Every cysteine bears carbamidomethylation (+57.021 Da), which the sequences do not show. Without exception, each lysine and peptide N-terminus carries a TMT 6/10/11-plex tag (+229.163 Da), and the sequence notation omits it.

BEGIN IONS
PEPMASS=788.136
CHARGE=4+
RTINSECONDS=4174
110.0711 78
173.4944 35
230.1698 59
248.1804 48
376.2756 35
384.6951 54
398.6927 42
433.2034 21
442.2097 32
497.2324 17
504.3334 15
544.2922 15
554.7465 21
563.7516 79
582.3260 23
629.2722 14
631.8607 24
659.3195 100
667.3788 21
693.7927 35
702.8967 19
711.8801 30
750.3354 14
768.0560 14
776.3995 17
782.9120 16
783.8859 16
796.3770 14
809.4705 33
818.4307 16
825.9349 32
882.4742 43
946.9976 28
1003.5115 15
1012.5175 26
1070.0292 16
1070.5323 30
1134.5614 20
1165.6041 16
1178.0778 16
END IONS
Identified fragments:
376.2756 → y1+ +K
504.3334 → y2+ +Q
809.4705 → y5+ +GTF
1165.6041 → y9+
711.8801 → y11++ +TR
776.3995 → y12++ +E
825.9349 → y13++ +V
882.4742 → y14++ +L
946.9976 → y15++ +E
1012.5175 → y16++ +M
1070.0292 → y17++ +D
544.2922 → b3+ +EGQ
659.3195 → b4+ +D
796.3770 → b5+ +H
398.6927 → b5++
442.2097 → b6++ +S
563.7516 → b8++ +QD
629.2722 → b9++ +M
693.7927 → b10++ +E
750.3354 → b11++ +L
1003.5115 → y16-H2O++
433.2034 → b6-H2O++
497.2324 → b7-H2O++
554.7465 → b8-H2O++
783.8859 → p-NH3++++
110.0711 → imm. H
230.1698 → intact tag
1070.5323 → y17++ isotope
Call: EGQDHSQDMELVETRPSGDGTFQK (confident)
Theoretical neutral mass: 3148.5137 Da
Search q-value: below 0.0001
Order not shown by the fragments: E1-Q3, T14-R15, P16-D19, G20-F22

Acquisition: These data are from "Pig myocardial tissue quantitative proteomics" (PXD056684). Sample organism: Sus scrofa domesticus. Experimental condition: strain: Large White; material: myocardial tissue. Enzymatic digestion was performed using trypsin. Peptides were fragmented with HCD and the spectra were recorded on Orbitrap Fusion.